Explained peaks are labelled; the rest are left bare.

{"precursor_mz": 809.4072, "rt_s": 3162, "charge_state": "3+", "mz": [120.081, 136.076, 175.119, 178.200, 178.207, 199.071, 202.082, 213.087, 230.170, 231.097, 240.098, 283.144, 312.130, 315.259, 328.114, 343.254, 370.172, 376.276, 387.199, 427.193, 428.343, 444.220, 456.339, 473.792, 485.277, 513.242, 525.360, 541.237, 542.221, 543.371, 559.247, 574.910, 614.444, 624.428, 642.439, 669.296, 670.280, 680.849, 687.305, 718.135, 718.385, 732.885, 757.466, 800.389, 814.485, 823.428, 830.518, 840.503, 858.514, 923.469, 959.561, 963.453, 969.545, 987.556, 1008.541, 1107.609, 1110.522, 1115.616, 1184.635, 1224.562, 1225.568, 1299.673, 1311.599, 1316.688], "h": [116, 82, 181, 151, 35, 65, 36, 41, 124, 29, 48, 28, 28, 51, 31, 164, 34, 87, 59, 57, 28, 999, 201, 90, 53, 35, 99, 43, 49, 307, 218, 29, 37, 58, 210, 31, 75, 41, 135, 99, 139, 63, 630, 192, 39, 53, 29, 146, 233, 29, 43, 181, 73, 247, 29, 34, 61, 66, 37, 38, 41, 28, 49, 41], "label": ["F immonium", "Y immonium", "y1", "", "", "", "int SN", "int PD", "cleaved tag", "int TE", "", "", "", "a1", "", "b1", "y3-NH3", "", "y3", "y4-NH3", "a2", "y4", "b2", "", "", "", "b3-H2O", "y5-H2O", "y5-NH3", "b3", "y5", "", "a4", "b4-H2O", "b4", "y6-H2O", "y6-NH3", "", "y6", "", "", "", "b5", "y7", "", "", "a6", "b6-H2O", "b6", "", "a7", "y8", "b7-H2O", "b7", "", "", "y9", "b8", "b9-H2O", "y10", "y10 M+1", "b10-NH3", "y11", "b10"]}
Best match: (tmt)-LISVDTEQSNFYLQN(deam)GPDR
Confidence: very high, 99%
Other possibilities: none found
Chemical formula: C103[13C]4H165N26[15N]O37
Calculated monoisotopic mass: 2425.1964 Da
Error: +1.4 ppm
Explained intensity: 82%
Cleavages seen: 17 of 18
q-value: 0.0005
Protein match: Ceruloplasmin (Cp, Q61147)
Protein positions: 44-62
Observed mass: 2425.200 Da

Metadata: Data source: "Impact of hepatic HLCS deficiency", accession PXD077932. The sample originates from Mus musculus. Experimental condition: run type: fraction series; material: liver; genotype: Hlcs floxed; time: 24 h fasted; tmt mix: eGFP-injected control and iCre-injected Hlcs liver knockout; fraction: 1. Peptides were generated by digestion with trypsin. The mass spectrometer used was Orbitrap Fusion Lumos, with HCD as the fragmentation method.